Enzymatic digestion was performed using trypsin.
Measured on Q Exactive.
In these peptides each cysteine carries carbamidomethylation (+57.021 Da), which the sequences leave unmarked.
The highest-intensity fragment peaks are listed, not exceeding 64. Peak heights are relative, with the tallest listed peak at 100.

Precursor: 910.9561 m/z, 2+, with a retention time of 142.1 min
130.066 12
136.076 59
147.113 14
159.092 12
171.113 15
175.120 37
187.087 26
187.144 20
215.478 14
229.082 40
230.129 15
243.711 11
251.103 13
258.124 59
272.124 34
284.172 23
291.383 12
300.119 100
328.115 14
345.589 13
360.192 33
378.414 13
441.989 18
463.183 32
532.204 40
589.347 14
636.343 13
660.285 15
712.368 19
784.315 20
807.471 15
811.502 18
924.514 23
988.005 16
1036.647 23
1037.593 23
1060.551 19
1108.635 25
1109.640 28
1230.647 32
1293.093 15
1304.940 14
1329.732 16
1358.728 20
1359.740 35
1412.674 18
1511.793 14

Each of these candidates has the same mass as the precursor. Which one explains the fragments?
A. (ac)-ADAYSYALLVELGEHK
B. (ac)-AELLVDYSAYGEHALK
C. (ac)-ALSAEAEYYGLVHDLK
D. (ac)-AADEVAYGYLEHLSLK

A
Per candidate, the matched b and y ions number 11 for A, 1 for B, 1 for C and 2 for D.

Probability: 99%
Peaks accounted for:
- 136.076: Imm-Y
- 147.113: y1
- 171.113: internal LG
- 229.082: b2
- 251.103: internal YS
- 272.124: a3
- 284.172: y2
- 300.119: b3
- 463.183: b4
- 532.204: b5-H2O
- 712.368: y6
- 784.315: b7
- 924.514: y8
- 1037.593: y9
- 1108.635: y10
- 1109.640: y10 iso1
- 1358.728: y12